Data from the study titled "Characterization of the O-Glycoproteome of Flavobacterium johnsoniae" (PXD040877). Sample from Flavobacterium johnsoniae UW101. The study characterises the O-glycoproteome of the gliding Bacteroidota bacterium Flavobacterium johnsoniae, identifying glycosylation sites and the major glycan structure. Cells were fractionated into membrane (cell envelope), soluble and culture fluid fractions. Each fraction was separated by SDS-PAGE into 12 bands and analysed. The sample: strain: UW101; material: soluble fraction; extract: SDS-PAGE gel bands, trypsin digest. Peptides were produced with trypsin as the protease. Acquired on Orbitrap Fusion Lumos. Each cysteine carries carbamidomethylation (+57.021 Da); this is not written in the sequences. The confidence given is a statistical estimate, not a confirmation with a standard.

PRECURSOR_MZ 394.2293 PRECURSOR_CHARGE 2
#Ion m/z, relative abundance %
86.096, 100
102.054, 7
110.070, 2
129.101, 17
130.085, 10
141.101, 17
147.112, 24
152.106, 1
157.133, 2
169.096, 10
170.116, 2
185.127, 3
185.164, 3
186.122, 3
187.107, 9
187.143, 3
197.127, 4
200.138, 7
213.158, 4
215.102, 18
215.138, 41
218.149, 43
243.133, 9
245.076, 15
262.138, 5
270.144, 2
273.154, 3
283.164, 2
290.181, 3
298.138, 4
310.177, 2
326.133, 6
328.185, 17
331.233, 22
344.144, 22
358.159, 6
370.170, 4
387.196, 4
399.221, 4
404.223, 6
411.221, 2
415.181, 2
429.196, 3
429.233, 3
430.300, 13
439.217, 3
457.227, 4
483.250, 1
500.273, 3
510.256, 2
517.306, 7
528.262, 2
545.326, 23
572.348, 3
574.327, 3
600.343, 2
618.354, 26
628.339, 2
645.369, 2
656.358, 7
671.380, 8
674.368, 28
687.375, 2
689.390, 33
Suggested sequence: LEDVLAK (confident)
Modified residues: none; Molecular formula: C35H62N8O12; Calculated monoisotopic mass: 786.4487 Da; Matched intensity: 72%; Cleavages seen: 6 of 6; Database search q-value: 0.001; Protein: Kynureninase (kynU, A5FMM4); Taxon: Flavobacterium johnsoniae; Measured neutral mass: 786.444 Da; Order not shown by the fragments: none
Interpreted peaks:
86.096,imm L/I
102.054,imm E
129.101,y1-H2O+
130.085,y1-NH3+
147.112,y1+
157.133,int. LA-CO
185.127,int. LA
185.164,int. VL-CO
187.107,int. DV-CO
200.138,y2-H2O+
213.158,int. VL
215.102,int. DV
215.138,a2+
218.149,y2+
243.133,b2+
245.076,int. ED
326.133,int. EDV-H2O
328.185,int. DVL
331.233,y3+
344.144,int. EDV
358.159,b3+
399.221,int. DVLA
429.233,a4+
430.300,y4+
439.217,b4-H2O+
457.227,b4+
545.326,y5+
656.358,y6-H2O+
674.368,y6+